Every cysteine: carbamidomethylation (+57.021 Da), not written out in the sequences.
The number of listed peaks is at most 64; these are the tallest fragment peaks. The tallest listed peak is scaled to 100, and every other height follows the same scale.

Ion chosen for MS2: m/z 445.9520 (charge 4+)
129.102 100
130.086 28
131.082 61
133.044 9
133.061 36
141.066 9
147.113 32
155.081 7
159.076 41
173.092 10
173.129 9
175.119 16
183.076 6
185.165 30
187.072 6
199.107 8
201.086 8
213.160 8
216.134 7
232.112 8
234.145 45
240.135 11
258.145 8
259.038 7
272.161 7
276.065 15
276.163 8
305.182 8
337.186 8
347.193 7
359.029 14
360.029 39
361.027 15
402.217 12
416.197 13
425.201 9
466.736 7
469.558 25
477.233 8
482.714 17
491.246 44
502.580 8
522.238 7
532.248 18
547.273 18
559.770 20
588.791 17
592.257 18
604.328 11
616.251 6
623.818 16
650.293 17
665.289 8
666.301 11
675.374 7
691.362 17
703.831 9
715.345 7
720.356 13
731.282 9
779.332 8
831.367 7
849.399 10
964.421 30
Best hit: DCVCKGEEGAKAEAEK
Estimated probability: 99%
Alternative assignments: none close
Modified residues: only the fixed ones
Elemental formula: C70H117N21O29S2
Calculated mass: 1779.7767 Da
Error: +1.2 ppm
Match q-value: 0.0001
Protein: Metallothionein-3 (Mt3, P28184)
Position in protein: 48-63
Identified fragments: 147.113 is y1, 347.193 is y3, 547.273 is y5, 675.374 is y6, 402.217 is y8^2+, 466.736 is y9^2+, 559.770 is y11^2+, 623.818 is y12^2+, 703.831 is y13^2+, 469.558 is y13^3+, 502.580 is y14^3+, 276.065 is b2, 129.102 is y1-H2O, 130.086 is y1-NH3, 258.145 is y2-H2O, 133.044 is imm. C(cam)
Probable second peptide in the scan: EASLGEASK (2+), giving 201.086 is b2, 234.145 is y2, 305.182 is y3, 491.246 is y5, 604.328 is y6, 691.362 is y7

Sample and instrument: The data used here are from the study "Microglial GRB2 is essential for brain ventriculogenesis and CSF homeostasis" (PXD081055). Taxon: Mus musculus. Sample conditions: material: whole brain; genotype: wild type (Grb2 fl/fl control). Enzyme used for proteolysis: trypsin. Fragment spectra were generated by HCD and measured on Q Exactive Plus.